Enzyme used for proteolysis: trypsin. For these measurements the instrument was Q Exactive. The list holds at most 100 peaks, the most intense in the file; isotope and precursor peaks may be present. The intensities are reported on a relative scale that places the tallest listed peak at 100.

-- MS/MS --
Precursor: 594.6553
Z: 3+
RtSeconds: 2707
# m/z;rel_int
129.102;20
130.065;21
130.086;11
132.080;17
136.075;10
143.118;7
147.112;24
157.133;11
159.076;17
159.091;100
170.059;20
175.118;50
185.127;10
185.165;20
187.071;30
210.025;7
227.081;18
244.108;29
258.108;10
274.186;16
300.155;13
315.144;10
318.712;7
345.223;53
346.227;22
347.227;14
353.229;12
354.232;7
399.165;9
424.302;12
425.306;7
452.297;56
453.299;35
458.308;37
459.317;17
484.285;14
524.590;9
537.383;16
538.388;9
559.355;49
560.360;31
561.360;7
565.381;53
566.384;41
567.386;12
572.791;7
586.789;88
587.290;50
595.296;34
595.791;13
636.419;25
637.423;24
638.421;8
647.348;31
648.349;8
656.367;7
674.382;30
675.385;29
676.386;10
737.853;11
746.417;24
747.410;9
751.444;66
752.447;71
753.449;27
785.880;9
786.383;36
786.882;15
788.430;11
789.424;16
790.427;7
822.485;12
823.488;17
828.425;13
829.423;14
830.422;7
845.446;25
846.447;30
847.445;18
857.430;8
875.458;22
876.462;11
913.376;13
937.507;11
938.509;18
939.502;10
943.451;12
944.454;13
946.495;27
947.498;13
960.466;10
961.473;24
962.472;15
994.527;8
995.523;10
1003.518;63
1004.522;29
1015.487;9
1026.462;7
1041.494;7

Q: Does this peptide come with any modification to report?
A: None.

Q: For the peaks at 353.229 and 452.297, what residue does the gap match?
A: The match is valine (V): gap 99.068, residue mass 99.068.

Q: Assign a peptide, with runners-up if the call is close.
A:
1. RPVVIADADGNDTIAVR	near certain

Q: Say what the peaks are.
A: y(1) (175.12), y(2) (274.19), y(3) (345.22), y(4) (458.31), y(5) (559.36), y(6) (674.38), y(7) (788.43), y(8) (845.45), y(9) (960.47), b(3) (353.23), b(4) (452.30), b(5) (565.38), b(6) (636.42), b(6)++ (318.71), b(7) (751.44), b(8) (822.49), b(9) (937.51), b(10) (994.53), y(6)-H2O (656.37), y(8)-NH3 (828.43), y(9)-NH3 (943.45), a(4) (424.30), a(5) (537.38), internal-ADA (258.11), internal-IAD (300.16), y(3) M+1 (346.23), a(4) M+1 (425.31), b(4) M+1 (453.30), a(5) M+1 (538.39), y(5) M+1 (560.36), y(5) M+2 (561.36), b(5) M+1 (566.38), b(5) M+2 (567.39), y(9)-NH3 M+1 (944.45), b(10) M+1 (995.52)

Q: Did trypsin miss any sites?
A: No site was missed.

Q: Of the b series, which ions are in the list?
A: b3, b4, b5, b6, b7, b8, b9 and b10.

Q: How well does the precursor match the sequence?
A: We calculate m/z 594.6550, so the error is +0.5 ppm.